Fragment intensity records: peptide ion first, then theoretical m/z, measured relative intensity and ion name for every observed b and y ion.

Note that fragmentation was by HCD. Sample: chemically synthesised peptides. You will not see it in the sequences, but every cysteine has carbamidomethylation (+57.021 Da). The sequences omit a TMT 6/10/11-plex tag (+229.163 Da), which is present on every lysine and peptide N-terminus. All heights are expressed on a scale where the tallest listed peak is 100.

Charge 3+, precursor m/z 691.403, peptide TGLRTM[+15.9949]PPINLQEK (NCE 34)
317.192 7 y3++
329.216 22 b4++
331.218 12 b1+
373.734 7 y4++
376.276 100 y1+
379.740 13 b5++
388.239 6 b2+
430.756 3 y5++
453.257 31 b6++
501.323 15 b3+
501.784 10 b7++
505.318 82 y2+
535.824 6 y7++
550.310 8 b8++
584.350 78 y8++
606.852 16 b9++
633.377 92 y3+
657.424 5 b4+
663.874 33 b10++
720.416 14 b11++
746.461 42 y4+
758.472 3 b5+
784.445 13 b12++
848.966 8 b13++
860.504 54 y5+
871.495 8 y13++
905.508 9 b6+
973.588 7 y6+
1070.641 16 y7+
1167.693 16 y8+

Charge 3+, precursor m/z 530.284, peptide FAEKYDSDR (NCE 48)
175.119 100 y1+
290.146 5 y2+
377.178 56 y3+
377.239 19 b1+
448.276 14 b2+
467.792 11 b4++
492.205 5 y4+
506.767 1 y6++
549.323 5 b5++
577.318 11 b3+
606.837 6 b6++
655.268 3 y5+
707.866 2 b8++

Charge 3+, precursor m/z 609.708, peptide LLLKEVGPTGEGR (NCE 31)
175.119 9 y1+
232.140 63 y2+
308.656 2 y6++
343.254 15 b1+
418.204 2 y4+
456.338 11 b2+
463.844 17 b4++
528.365 51 b5++
569.422 6 b3+
577.899 61 b6++
606.410 34 b7++
616.305 11 y6+
629.851 12 y10++
673.326 34 y7+
686.393 17 y11++
705.460 16 b9++
733.971 14 b10++
742.935 38 y12++
772.395 19 y8+
798.492 100 b11++
827.003 19 b12++
901.437 9 y9+
1055.723 3 b5+
1154.791 2 b6+

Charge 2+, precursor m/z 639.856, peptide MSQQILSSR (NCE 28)
175.119 100 y1+
262.151 16 y2+
349.183 28 y3+
361.211 94 b1+
448.243 27 b2+
462.267 21 y4+
575.351 13 y5+
576.301 19 b3+
703.410 12 y6+
704.360 58 b4+
817.444 48 b5+
918.500 46 y8+
930.528 40 b6+
1017.560 16 b7+
1104.592 14 b8+

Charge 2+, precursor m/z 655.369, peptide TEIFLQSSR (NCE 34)
175.119 85 y1+
262.151 16 y2+
331.218 42 b1+
349.183 15 y3+
460.260 80 b2+
477.242 13 y4+
573.345 71 b3+
590.326 17 y5+
720.413 100 b4+
737.394 36 y6+
833.497 61 b5+
850.478 44 y7+
961.556 36 b6+
979.521 35 y8+
1048.588 10 b7+
1135.620 14 b8+

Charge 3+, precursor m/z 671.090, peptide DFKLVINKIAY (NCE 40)
182.081 5 y1+
253.118 4 y2+
345.197 51 b1+
425.265 38 b3++
481.807 68 b4++
492.266 13 b2+
531.342 100 b5++
587.884 30 b6++
644.905 33 b7++
723.460 17 y4+
760.502 8 y9++
823.534 6 b8++
834.037 31 y10++
837.503 40 y5+
849.523 11 b3+
950.587 31 y6+
962.608 14 b4+
1049.656 15 y7+
1061.676 12 b5+
1162.740 7 y8+
1174.760 4 b6+
1288.803 6 b7+

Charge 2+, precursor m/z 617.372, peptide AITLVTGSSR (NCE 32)
175.119 54 y1+
262.151 9 y2+
301.207 100 b1+
349.183 3 y3+
406.204 12 y4+
414.291 63 b2+
507.252 22 y5+
515.339 45 b3+
606.321 31 y6+
628.423 83 b4+
719.405 29 y7+
727.492 88 b5+
820.452 97 y8+
828.539 35 b6+
885.561 20 b7+
933.536 82 y9+
972.593 22 b8+